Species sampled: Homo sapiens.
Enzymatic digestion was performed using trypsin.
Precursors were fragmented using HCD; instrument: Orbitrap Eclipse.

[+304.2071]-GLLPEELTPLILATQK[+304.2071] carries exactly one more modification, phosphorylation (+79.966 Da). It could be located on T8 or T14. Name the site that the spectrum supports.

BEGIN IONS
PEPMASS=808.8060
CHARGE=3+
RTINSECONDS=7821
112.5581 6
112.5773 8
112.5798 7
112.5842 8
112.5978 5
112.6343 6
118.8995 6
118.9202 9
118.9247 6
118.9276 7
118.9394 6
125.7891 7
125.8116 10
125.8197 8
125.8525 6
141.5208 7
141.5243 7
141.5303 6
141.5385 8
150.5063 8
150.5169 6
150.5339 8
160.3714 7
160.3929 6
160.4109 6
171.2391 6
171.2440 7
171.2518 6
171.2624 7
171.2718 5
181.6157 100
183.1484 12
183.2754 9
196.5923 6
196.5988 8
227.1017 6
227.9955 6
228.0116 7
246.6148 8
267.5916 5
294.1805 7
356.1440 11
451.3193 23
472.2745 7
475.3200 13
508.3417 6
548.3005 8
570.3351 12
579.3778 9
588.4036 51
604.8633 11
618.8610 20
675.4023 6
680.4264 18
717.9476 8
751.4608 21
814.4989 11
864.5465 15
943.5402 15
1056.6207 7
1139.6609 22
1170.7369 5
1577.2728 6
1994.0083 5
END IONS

Looking at y(3) at 680.4264, y(4) at 751.4608 and y(5) at 864.5465, the match is with T8, not with T14. So it is T8: [+304.2071]-GLLPEELT[+79.9663]PLILATQK[+304.2071].

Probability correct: 0.99
Interpreted peaks: 356.14 (PEE internal), 451.32 (y(1)), 475.32 (b(2)), 579.38 (y(2)), 588.40 (b(3)), 680.43 (y(3)), 751.46 (y(4)), 814.50 (b(5)), 864.55 (y(5)), 943.54 (b(6)), 1056.62 (b(7)), 1139.66 (b(8)-H3PO4), 1170.74 (y(8)-NH3)